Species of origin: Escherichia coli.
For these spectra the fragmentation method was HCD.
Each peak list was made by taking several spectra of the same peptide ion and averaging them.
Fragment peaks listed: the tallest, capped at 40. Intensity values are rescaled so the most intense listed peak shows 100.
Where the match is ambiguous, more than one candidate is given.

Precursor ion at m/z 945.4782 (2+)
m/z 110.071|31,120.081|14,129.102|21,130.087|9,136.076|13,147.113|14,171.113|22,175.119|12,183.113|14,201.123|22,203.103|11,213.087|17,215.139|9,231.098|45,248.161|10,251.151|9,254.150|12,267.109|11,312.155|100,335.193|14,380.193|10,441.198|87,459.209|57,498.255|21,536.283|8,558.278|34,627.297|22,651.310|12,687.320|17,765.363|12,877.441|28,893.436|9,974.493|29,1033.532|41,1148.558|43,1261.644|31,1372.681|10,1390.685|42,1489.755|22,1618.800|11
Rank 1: AVTEVEIDGVLHEYSTK [very high]
Modifications: none | Matched intensity: 64% | Protein match: DNA-directed RNA polymerase subunit alpha (rpoA, P0A7Z4) | Residues whose order the peaks leave open: A1-V2, G9-V10, L11-H12
Marked peaks:
110.071: imm(H)
129.102: y1-H2O
130.087: y1-NH3
136.076: imm(Y)
147.113: y1
171.113: b2
183.113: internal-VT-H2O
201.123: internal-VT
203.103: internal-TE-CO
213.087: internal-TE-H2O
231.098: internal-TE
248.161: y2
251.151: internal-LH
254.150: b3-H2O
267.109: internal-HE
335.193: y3
380.193: internal-LHE
459.209: internal-TEVE
498.255: y4
627.297: y5
877.441: y7
1033.532: y9
1148.558: y10
1261.644: y11
1372.681: y12-H2O
1390.685: y12
1489.755: y13
1618.800: y14